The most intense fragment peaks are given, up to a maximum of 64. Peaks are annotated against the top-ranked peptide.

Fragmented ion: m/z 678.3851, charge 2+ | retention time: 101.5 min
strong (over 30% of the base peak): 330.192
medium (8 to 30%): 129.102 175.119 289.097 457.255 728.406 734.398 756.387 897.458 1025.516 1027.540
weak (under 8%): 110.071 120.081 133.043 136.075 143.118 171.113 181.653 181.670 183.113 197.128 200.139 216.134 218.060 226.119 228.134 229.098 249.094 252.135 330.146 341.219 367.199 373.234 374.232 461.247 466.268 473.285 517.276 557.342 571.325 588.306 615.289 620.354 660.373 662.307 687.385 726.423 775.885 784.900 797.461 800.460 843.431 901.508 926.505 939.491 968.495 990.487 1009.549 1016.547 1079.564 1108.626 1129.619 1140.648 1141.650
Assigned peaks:
y1 175.119
y7 726.423
y8 797.461
y9 926.505
b2 216.134
y10-H2O 1009.549
Top hit: SKLTEALAQAPAR - 90%
Modifications: none | Molecular formula: C58H102N18O19 | Share of listed intensity explained: 7% | Backbone bonds with an ion: 5 of 12 | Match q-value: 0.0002 | Protein match: Biotin-dependent acetyl-/propionyl-coenzyme A carboxylase beta6 subunit (accD6, P9WQH5) | Order not shown by the fragments: S1-K2, L3-T4, L7-A12

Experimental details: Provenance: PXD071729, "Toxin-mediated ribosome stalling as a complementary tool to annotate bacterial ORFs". Species: Mycobacterium tuberculosis H37Rv. Digestion was done with trypsin. Spectra were acquired on Orbitrap Eclipse.